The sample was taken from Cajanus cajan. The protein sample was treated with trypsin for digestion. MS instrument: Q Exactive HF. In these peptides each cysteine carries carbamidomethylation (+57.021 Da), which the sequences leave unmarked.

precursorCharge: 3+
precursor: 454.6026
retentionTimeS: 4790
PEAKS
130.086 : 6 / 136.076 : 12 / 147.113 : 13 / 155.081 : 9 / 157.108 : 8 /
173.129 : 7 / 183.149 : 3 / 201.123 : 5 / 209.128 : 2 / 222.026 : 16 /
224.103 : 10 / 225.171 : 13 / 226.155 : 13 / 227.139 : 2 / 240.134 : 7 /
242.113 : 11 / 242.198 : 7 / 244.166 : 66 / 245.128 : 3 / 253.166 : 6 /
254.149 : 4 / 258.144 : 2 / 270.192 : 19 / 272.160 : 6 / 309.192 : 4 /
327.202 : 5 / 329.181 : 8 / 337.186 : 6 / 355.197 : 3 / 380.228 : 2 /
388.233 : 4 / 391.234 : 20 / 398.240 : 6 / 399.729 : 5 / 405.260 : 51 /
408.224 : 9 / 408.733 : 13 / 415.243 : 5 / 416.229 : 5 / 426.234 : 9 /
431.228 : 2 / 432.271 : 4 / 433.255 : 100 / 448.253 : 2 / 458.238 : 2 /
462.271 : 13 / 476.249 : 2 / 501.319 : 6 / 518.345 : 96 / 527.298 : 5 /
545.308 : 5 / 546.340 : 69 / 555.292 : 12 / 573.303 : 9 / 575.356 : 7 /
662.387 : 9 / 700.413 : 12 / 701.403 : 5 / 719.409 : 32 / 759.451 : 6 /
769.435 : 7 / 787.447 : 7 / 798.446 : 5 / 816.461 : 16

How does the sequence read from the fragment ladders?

Charge 3+ and m/z 454.6026 put the neutral mass of the precursor at 1360.786 Da.

y series, read from the C-terminus, starting from water plus a proton (19.018):
y1 147.113: +128.095 = K
y2 244.166: +97.053 = P
y3 391.234: +147.068 = F
y4 462.271: +71.037 = A
y5 575.356: +113.085 = L/I
y6 662.387: +87.031 = S
y7 719.409: +57.022 = G
y8 816.461: +97.052 = P
Gap between the last y ion and the whole peptide (MH+): 545.33 = an unread stretch

Reading from the N-terminal end, the b series starts at a proton (1.007):
b2 270.192: +269.185 = a gap, perhaps L/I + R
b3 433.255: +163.063 = Y
b4 546.340: +113.085 = L/I
b6 700.413: +154.073 = a gap, perhaps G + P
b7 787.447: +87.034 = S

Combined: [269.185 Da]YLPGSLAFPK. These steps give only the mass of each gap. Each L may be isoleucine.

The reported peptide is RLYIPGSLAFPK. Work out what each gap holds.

269.185: RL, 269.185 by calculation
Its calculated mass is 1360.787 Da, and the precursor gives 1360.786.

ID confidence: firm
What each peak is: 147.11 y1; 244.17 y2; 391.23 y3; 462.27 y4; 575.36 y5; 662.39 y6; 719.41 y7; 816.46 y8; 408.73 y8²⁺; 270.19 b2; 433.26 b3; 546.34 b4; 700.41 b6; 787.45 b7; 130.09 y1-NH3; 226.16 y2-H2O; 227.14 y2-NH3; 701.40 y7-H2O; 798.45 y8-H2O; 399.73 y8-H2O²⁺; 253.17 b2-NH3; 415.24 b3-H2O; 416.23 b3-NH3; 769.44 b7-H2O; 242.20 a2; 405.26 a3; 518.35 a4; 759.45 a7; 155.08 internal PG; 173.13 internal SL-CO; 201.12 internal SL; 224.10 internal PGS-H2O; 240.13 internal GSL-H2O; 242.11 internal PGS; 245.13 internal FP; 254.15 internal SLA-H2O; 258.14 internal GSL; 272.16 internal SLA; 329.18 internal GSLA; 355.20 internal IPGS; 426.23 internal PGSLA; 431.23 internal YIPG; 573.30 internal PGSLAF; 136.08 Imm-Y